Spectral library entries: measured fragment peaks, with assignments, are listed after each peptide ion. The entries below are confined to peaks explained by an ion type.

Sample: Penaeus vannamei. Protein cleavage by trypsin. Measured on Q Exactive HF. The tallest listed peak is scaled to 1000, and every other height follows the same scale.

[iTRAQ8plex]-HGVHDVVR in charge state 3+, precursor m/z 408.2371
110.072 / 1000 immonium H;
112.087 / 116 immonium R-17;
175.120 / 417 y1;
221.639 / 249 b1^2;
250.150 / 263 b2^2;
305.210 / 219 intact tag;
313.174 / 390 y5^2;
373.257 / 189 y3;
425.727 / 160 b5^2;
442.272 / 104 b1;
488.282 / 368 y4;
499.292 / 195 b2;
598.357 / 82 b3;
625.343 / 210 y5;
781.435 / 92 y7
Match probability: 0.99